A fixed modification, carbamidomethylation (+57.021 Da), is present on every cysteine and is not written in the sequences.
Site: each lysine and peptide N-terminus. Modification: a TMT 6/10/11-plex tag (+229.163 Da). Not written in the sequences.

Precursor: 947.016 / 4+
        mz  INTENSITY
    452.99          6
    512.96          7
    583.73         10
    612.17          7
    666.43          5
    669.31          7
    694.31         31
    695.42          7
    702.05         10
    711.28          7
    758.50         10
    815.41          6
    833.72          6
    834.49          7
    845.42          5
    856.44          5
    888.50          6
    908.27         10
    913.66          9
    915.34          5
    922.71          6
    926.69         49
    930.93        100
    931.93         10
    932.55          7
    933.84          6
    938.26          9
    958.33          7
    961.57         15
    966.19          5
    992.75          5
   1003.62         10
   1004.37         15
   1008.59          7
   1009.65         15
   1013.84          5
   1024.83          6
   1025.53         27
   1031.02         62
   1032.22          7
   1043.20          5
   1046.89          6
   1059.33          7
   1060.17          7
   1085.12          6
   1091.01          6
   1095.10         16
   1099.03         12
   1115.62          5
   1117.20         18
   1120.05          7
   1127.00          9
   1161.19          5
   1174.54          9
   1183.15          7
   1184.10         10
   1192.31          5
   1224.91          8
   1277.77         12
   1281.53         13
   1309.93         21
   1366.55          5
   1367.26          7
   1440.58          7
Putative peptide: IITHPNFNGNTLDNDIM[Oxidation]LIKLSSPATLNSR via the M+1 peak
Probability: 0.45
Competing matches: IITHPNFNGNTLDN[Deamidated]DIM[Oxidation]LIKLSSPATLNSR (0.20); IITHPNFNGN[Deamidated]TLDNDIM[Oxidation]LIKLSSPATLNSR (0.10); IITHPNFN[Deamidated]GNTLDNDIM[Oxidation]LIKLSSPATLNSR (0.10); anything else (0.15)
Fragment matches for the leading candidate: 1031.02 -> y26+++, 694.31 -> b4+, 1309.93 -> y22++, 1117.20 -> y18++, 1009.65 -> b23+++, 1281.53 -> y21++, 583.73 -> b8++, 702.05 -> y11++, 758.50 -> y7+, 932.55 -> y9+, 695.42 -> b4+ 13C, 845.42 -> y8+

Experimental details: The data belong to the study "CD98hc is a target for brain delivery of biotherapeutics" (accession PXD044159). Taxon: Homo sapiens. Brain capillaries lysed in DDM buffer, sonicated, reduced/alkylated, TCA-precipitated, LysC/trypsin digested, TMT 10-plex labelled, pooled, high-pH reversed-phase fractionated into 8 fractions; LC-MS2/MS3 on Orbitrap Fusion. Protease used: trypsin. Spectra were recorded on Orbitrap Fusion using CID fragmentation. MS2 resolution: low (0.5 m/z tolerance).